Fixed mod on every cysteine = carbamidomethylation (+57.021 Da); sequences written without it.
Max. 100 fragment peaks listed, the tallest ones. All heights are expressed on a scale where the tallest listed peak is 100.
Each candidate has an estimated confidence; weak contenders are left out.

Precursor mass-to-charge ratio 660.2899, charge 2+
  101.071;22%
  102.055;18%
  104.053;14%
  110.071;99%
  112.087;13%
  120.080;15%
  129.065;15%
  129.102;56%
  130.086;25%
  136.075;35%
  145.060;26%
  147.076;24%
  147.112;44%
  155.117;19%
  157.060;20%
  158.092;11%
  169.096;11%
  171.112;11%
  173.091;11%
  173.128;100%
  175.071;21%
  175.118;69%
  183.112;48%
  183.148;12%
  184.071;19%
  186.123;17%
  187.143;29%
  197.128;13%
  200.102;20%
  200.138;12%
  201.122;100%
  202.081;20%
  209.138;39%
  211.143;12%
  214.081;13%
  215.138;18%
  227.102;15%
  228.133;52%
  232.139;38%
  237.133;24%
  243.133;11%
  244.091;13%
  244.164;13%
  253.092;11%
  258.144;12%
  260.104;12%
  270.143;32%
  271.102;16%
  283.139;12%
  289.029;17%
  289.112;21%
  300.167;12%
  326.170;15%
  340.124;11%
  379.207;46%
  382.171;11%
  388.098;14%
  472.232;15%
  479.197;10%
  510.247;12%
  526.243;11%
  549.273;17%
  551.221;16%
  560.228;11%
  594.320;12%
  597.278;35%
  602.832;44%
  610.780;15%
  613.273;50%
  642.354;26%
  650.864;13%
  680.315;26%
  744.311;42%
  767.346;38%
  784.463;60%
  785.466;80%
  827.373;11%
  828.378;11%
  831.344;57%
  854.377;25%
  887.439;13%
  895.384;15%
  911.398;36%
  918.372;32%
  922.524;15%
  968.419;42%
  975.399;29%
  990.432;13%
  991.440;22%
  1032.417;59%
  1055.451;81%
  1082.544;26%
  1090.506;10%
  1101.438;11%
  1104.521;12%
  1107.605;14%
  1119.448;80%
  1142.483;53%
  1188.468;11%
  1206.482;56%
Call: ISSGGSSMSM(ox)FGR
Match probability: 70%
Close rivals: ISSGGSSM(ox)SMFGR [30%]
These differ only in where the modification sits.
Observed mass: 1318.565 Da
Marked peaks for the leading candidate: y_1 at 175.118, y_2 at 232.139, y_3 at 379.207, y_4 at 526.243, y_5 at 613.273, y_6 at 744.311, y_7 at 831.344, y_8 at 918.372, y_9 at 975.399, y_10 at 1032.417, y_11 at 1119.448, y_11^2+ at 560.228, y_12 at 1206.482, b_2 at 201.122, y_1-NH3 at 158.092, y_5-CH4SO at 549.273, y_6-CH4SO at 680.315, y_7-CH4SO at 767.346, y_8-CH4SO at 854.377, y_9-CH4SO at 911.398, y_9-H2O^2+ at 479.197, y_10-CH4SO at 968.419, y_11-CH4SO at 1055.451, y_11-H2O at 1101.438, y_11-H2O^2+ at 551.221, y_12-CH4SO at 1142.483, y_12-H2O at 1188.468, b_2-H2O at 183.112, b_3-H2O at 270.143, a_2 at 173.128, internal SGG-H2O at 184.071, internal SGG at 202.081, internal SSGG at 289.112, immonium M at 104.053, immonium R-NH3 at 112.087, immonium F at 120.080

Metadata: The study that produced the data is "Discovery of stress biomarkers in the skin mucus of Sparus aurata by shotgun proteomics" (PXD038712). The material is from Sparus aurata. Experimental condition: material: skin mucus; treatment: hypoxia. Proteolytic enzyme: trypsin. Recorded on Q Exactive.